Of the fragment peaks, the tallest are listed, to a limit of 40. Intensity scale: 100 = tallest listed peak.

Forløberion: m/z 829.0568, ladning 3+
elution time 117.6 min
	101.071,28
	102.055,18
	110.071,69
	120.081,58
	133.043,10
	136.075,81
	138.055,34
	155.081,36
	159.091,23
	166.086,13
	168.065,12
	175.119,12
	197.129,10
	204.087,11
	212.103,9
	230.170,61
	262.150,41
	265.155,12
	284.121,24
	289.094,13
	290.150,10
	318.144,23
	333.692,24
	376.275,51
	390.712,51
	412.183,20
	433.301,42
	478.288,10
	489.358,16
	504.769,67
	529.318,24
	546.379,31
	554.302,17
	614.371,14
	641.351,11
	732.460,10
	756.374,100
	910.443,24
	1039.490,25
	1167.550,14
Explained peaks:
ion	m/z
y1 +F	166.086
y2 +V	265.155
b2 +[TMT6plex]-TF	478.288
b3 +Y	641.351
b4 +D	756.374
b6 +PG	910.443
b7 +E	1039.490
b8 +Q	1167.550
int PGY	318.144
int PGEQ	412.183
imm(Q)	101.071
imm(E)	102.055
imm(F)	120.081
imm(C(cam))	133.043
imm(Y)	136.075
intact tag	230.170
Top candidate: [TMT6plex]-TFYDPGEQIAYTC[Carbamidomethyl]QPGYVF (confidence 90%)
Formula: C113[13C]4H162N23[15N]O34S
Monoisotopic mass: 2484.1511 Da
Intensity explained: 44%
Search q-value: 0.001
Organism: Canis lupus
Neutral mass: 2484.149 Da
Cleavage: one end was not made by the enzyme
Order taken from the database: T1-F2, P5-G6, I9-Y17

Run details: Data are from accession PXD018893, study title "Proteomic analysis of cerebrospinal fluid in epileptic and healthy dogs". Sample species: Canis lupus familiaris. The protease used was trypsin. Measurements were performed with Q Exactive Plus as the instrument.